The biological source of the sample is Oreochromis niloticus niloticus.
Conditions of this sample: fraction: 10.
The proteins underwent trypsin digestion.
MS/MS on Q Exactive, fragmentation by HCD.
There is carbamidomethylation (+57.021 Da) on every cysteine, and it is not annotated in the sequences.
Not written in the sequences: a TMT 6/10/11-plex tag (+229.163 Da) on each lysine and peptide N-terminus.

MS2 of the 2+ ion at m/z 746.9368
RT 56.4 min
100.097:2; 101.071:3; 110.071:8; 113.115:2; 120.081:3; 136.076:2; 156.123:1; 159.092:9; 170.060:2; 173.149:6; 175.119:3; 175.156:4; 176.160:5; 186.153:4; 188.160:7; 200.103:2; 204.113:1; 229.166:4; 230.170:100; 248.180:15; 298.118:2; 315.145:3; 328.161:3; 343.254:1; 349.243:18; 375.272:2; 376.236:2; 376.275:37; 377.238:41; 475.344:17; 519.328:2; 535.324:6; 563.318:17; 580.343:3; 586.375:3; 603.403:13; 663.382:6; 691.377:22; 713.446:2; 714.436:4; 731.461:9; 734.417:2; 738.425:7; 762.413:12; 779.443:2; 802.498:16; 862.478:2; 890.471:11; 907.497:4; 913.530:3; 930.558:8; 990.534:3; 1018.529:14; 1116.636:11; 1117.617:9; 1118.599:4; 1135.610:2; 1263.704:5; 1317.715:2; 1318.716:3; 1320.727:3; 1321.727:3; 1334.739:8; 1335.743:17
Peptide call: FWQAQQVK
Estimated probability: 99%
Monoisotopic mass: 1491.8604 Da
Cleavages seen: 7 of 7
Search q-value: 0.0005
Residues whose order the peaks leave open: none
Ion assignments: 376.275 = y1 | 475.344 = y2 | 603.403 = y3 | 731.461 = y4 | 802.498 = y5 | 930.558 = y6 | 1116.636 = y7 | 377.238 = b1 | 563.318 = b2 | 691.377 = b3 | 762.413 = b4 | 890.471 = b5 | 1018.529 = b6 | 586.375 = y3-NH3 | 713.446 = y4-H2O | 714.436 = y4-NH3 | 913.530 = y6-NH3 | 349.243 = a1 | 535.324 = a2 | 663.382 = a3 | 734.417 = a4 | 862.478 = a5 | 990.534 = a6 | 738.425 = parent-NH3(2+) | 200.103 = int(QA) | 315.145 = int(WQ) | 328.161 = int(QAQ) | 101.071 = immonium Q | 120.081 = immonium F | 159.092 = immonium W | 230.170 = tag ion